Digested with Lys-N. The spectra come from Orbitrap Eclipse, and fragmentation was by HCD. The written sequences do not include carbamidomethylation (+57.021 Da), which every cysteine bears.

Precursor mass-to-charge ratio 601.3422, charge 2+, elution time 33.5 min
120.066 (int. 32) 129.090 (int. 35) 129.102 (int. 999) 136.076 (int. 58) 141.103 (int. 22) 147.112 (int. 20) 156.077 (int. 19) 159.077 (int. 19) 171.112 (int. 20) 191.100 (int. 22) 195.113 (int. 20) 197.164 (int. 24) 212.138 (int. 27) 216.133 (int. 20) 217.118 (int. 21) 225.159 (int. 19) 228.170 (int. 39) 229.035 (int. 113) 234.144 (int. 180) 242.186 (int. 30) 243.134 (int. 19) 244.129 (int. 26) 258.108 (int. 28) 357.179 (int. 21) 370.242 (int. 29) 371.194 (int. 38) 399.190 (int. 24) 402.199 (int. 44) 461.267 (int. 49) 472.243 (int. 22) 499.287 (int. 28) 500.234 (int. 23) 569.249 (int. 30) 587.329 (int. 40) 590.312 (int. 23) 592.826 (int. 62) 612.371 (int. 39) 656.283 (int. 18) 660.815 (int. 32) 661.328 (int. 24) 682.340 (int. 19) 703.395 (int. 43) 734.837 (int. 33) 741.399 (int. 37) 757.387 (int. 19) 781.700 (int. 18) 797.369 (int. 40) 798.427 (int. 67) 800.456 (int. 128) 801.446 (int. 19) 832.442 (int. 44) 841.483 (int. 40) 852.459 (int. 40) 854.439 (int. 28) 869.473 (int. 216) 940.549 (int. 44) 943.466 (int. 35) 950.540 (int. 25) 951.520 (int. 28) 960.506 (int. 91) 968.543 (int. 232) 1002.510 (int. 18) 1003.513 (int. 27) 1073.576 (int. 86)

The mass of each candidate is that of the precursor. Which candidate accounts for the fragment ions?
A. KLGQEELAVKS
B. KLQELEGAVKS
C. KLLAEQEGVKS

The peptide is KLQELEGAVKS (B). In terms of matched b and y ions, the counts are 7 for A, 14 for B and 6 for C.

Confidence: 0.99
Assigned peaks:
216.133,y2-H2O
217.118,y2-NH3
225.159,b2-NH3
234.144,y2
242.186,b2
258.108,internal EGA
370.242,b3
371.194,internal LQE
461.267,y5
472.243,y9-NH3²⁺
499.287,b4
500.234,internal QELE
590.312,y6
592.826,precursor-NH3²⁺
612.371,b5
703.395,y7
798.427,b7
832.442,y8
852.459,b8-NH3
869.473,b8
940.549,a9
943.466,y9-NH3
950.540,b9-H2O
951.520,b9-NH3
960.506,y9
968.543,b9
1073.576,y10